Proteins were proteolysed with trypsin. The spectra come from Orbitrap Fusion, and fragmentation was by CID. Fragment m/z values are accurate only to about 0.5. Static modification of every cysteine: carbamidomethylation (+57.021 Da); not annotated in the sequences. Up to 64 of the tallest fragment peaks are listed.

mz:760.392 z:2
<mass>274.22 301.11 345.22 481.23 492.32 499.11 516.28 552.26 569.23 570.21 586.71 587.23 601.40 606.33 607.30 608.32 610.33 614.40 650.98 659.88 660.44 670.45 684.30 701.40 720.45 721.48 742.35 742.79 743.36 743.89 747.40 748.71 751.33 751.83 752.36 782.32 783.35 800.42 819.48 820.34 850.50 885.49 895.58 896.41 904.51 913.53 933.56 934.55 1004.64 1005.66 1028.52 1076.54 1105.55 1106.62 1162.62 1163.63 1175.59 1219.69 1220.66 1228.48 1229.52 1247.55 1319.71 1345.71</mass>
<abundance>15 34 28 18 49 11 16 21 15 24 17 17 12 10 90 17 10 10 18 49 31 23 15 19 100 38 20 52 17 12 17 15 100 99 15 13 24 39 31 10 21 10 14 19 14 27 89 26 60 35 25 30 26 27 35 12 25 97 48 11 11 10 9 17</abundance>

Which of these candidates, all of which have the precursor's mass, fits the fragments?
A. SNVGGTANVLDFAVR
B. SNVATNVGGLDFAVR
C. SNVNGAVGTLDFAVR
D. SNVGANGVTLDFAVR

Choose A, SNVGGTANVLDFAVR.

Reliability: 0.99
Annotated peaks:
274.22 → y2
301.11 → b3
345.22 → y3
492.32 → y4
516.28 → b6
569.23 → b7-H2O
570.21 → b7-NH3
587.23 → b7
607.30 → y5
608.32 → y5 13C
610.33 → y12++
659.88 → y13++
684.30 → b8-NH3
701.40 → b8
720.45 → y6
721.48 → y6 13C
751.33 → precursor-H2O++
782.32 → b9-H2O
783.35 → b9-NH3
800.42 → b9
819.48 → y7
820.34 → y7 13C
885.49 → a10
895.58 → b10-H2O
896.41 → b10-NH3
913.53 → b10
933.56 → y8
934.55 → y8 13C
1004.64 → y9
1005.66 → y9 13C
1028.52 → b11
1105.55 → y10
1162.62 → y11
1163.63 → y11 13C
1175.59 → b12
1219.69 → y12
1220.66 → y12 13C
1345.71 → b14